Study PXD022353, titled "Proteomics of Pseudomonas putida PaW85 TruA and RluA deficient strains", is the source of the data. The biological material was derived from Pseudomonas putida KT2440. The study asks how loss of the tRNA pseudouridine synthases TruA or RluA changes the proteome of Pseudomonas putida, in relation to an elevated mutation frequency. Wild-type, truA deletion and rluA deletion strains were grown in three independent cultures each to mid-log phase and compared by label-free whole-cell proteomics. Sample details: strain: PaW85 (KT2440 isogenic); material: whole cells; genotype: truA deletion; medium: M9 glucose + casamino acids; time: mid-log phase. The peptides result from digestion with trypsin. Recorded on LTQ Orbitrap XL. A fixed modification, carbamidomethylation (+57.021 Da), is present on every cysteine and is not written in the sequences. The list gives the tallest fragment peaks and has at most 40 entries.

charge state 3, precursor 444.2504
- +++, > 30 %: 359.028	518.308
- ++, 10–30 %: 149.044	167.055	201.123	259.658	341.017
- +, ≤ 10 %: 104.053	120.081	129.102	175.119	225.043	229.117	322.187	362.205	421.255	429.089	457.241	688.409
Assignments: 175.119 (y(1)) | 322.187 (y(2)) | 421.255 (y(3)) | 518.308 (y(4)) | 259.658 (y(4)^2) | 688.409 (y(6)) | 229.117 (b(2)) | 201.123 (a(2)) | 120.081 (imm(F))
Assignment: DLETALGIPVFR
How sure: 0.99
Mods: none | Chemical formula: C61H99N15O18 | Theoretical neutral mass: 1329.7293 Da | Precursor mass error: +0.1 ppm | Share of listed intensity explained: 40% | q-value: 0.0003 | Source protein: Lon protease (lon-I, Q88MX5) | Residues: 609-620 | Neutral mass: 1329.729 Da | Order not fixed by the main ion series: D1-L2, E3-L6, G7-I8